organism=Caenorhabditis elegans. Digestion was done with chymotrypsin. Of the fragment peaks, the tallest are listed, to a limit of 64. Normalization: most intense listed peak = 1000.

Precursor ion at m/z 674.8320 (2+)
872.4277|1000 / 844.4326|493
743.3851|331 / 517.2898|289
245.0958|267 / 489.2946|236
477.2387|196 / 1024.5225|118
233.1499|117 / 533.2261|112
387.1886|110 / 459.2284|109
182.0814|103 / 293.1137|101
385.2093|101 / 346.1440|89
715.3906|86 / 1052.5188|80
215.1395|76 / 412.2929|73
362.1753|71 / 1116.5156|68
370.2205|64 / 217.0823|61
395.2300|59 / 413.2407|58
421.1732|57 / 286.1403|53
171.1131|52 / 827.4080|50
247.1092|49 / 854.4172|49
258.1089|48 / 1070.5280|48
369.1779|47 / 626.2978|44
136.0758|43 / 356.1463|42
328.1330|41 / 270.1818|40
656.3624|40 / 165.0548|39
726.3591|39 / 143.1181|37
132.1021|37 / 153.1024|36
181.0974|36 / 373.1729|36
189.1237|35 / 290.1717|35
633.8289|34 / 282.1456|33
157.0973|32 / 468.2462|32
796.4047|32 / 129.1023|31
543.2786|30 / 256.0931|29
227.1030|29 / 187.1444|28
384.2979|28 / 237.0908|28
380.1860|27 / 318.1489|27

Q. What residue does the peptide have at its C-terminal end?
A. Leucine or isoleucine (L/I).

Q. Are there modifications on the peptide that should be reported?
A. Yes, the following: oxidation on M9.

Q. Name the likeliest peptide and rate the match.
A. RVNFPEEPM[Oxidation]TL
ID confidence: 99%
Lower-ranked matches: n/a

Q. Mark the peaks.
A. y1 at 132.10, y2-H2O at 215.14, internal-PE at 227.10, y2 at 233.15, internal-PM[Oxidation] at 245.10, internal-PM[Oxidation]T-H2O at 328.13, internal-PM[Oxidation]T at 346.14, internal-PEE at 356.15, y3-H2O at 362.18, b3 at 370.22, y3 at 380.19, y4-CH4SO at 413.24, y4-H2O at 459.23, y4 at 477.24, a4 at 489.29, b4 at 517.29, a6 at 715.39, b6-NH3 at 726.36, b6 at 743.39, a7 at 844.43, b7-H2O at 854.42, b7 at 872.43, b9-CH4SO at 1052.52, b9 at 1116.52